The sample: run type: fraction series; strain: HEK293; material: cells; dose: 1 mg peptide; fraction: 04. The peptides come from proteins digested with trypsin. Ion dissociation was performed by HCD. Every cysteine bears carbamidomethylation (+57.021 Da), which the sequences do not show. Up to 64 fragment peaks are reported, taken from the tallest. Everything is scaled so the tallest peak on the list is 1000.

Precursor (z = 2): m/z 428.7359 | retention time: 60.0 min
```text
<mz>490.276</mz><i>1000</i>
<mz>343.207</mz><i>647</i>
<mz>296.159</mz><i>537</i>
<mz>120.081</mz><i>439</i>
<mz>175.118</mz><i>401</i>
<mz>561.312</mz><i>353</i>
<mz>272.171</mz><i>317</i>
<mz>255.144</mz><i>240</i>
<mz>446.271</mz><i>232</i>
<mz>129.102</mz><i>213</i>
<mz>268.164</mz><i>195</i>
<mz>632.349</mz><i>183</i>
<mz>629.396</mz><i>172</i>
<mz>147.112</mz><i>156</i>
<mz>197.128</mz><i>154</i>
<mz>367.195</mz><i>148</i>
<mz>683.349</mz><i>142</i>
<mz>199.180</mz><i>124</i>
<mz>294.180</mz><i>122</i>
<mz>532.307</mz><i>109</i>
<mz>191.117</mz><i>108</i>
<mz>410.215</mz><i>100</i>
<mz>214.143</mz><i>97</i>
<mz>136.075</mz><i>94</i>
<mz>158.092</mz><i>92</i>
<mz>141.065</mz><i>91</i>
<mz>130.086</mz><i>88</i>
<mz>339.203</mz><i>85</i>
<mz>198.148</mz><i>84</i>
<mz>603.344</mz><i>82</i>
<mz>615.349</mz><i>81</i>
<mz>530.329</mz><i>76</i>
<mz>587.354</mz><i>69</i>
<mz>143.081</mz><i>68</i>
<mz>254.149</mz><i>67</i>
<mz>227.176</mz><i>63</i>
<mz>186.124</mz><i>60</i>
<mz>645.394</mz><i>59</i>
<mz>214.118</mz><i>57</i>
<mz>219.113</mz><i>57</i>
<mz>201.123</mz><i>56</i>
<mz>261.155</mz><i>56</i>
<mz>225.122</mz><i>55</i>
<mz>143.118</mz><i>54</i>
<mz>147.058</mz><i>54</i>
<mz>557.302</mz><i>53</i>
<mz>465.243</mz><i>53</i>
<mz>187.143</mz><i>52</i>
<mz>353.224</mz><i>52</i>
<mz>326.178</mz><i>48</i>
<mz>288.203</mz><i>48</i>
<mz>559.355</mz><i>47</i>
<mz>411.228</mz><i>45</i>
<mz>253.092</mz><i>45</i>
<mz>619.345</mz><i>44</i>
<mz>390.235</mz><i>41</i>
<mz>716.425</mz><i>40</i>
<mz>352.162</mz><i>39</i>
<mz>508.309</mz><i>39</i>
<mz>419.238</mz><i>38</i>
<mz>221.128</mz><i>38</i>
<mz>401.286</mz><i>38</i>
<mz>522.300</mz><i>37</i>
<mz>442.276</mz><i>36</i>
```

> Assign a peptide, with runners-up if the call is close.
(-17.03)-QLAAFAPR
Probability correct: 0.99
Competing matches: none close

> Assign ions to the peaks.
175.118 y1
272.171 y2
343.207 y3
490.276 y4
561.312 y5
632.349 y6
225.122 b2
296.159 b3
367.195 b4
158.092 y1-NH3
255.144 y2-NH3
326.178 y3-NH3
197.128 a2
268.164 a3
339.203 a4
143.081 internal AA
191.117 internal AF-CO
219.113 internal AF
120.081 immonium F

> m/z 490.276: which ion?
Peak at m/z 490.276, assigned y4: the last 4 residues (FAPR), charge 1+.

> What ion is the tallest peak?
The ion at m/z 490.276 is y4, corresponding to the last 4 residues (FAPR), charge 1+.

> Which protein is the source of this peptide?
Transmembrane protein 201 (TMEM201, Q5SNT2), residues 134 to 141.

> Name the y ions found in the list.
y1, y2, y3, y4, y5 and y6.